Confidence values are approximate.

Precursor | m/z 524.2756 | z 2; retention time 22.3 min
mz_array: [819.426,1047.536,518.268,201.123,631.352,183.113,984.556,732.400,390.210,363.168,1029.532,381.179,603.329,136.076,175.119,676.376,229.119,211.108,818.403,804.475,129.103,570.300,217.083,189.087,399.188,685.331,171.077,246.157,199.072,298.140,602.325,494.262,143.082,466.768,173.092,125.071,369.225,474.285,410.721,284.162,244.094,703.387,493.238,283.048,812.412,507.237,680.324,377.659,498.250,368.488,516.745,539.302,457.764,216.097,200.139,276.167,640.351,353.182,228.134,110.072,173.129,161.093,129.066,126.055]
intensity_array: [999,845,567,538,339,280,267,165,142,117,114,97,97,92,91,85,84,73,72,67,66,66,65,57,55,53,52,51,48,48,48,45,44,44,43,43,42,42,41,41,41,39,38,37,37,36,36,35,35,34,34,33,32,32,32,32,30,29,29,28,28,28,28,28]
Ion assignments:
175.119: y1
276.167: y2
390.210: y3
518.268: y4
631.352: y5
732.400: y6
819.426: y7
229.119: b2
211.108: b2-H2O
298.140: b3-H2O
399.188: b4-H2O
201.123: a2
161.093: int. ST-CO
171.077: int. ST-H2O
189.087: int. ST
216.097: int. NT
Proposed peptide: EVSTIQNTR - almost certain
Modifications: none; Calculated mass: 1046.5356 Da; Precursor mass error: +1.0 ppm; Bonds covered: 7 of 8; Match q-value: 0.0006; From protein: Adhesion G protein-coupled receptor E3 (ADGRE3, Q9BY15); Observed mass: 1046.537 Da; Order taken from the database: E1-V2

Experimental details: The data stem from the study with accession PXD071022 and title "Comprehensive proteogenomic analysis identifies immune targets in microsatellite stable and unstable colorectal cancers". Sample organism: Homo sapiens. Experimental condition: material: primary tumor tissue (colon); clinical group: colorectal adenocarcinoma; extract: HLA class I peptides (W6/32 immunoprecipitation). A protease was not used on the sample before the peptides were measured. MS instrument: Orbitrap Ascend.